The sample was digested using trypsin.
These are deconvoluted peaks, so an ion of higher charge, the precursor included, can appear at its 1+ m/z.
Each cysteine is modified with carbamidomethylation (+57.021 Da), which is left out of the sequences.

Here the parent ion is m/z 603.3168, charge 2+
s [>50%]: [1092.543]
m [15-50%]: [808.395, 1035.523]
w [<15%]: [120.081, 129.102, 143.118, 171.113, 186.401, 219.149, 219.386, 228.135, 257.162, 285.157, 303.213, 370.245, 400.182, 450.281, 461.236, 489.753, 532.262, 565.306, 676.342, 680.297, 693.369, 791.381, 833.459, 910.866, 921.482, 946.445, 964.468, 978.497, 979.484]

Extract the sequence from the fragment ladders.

The precursor is at m/z 603.3168, its charge is 2+, and its neutral mass is 1204.619 Da.

y ions, from the C-terminus, starting at water plus a proton (19.018):
y2 303.213: +284.195 = a gap (could be K + R, in either order)
y3 450.281: +147.068 = F
y4 565.306: +115.025 = D
y5 693.369: +128.063 = Q
y6 808.395: +115.026 = D
y7 921.482: +113.087 = L/I
y8 978.497: +57.015 = G
y9 1035.523: +57.026 = G
y10 1092.543: +57.020 = G
Last y -> MH+ (whole peptide): 113.08 = L/I

In the b series, reading runs from the N-terminus and begins at a proton (1.007):
b2 171.113: +170.106 = a gap (could be A + V, or G + L/I, in either order)
b3 228.135: +57.022 = G
b4 285.157: +57.022 = G

So far the sequence reads LGGGLDQDF[gap 284.195], with masses in place of the unread parts. L stands for leucine or isoleucine, which have the same mass.

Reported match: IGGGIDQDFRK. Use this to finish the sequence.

RK accounts for the 284.195 gap (calc. 284.196).
The whole peptide comes to 1204.620 Da, against 1204.619 measured.

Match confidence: very high
Ion assignments: 303.213 is y2, 450.281 is y3, 565.306 is y4, 693.369 is y5, 808.395 is y6, 921.482 is y7, 461.236 is y7^2, 978.497 is y8, 489.753 is y8^2, 1035.523 is y9, 1092.543 is y10, 171.113 is b2, 228.135 is b3, 285.157 is b4, 129.102 is y1-H2O, 676.342 is y5-NH3, 143.118 is a2, 257.162 is a4, 120.081 is F immonium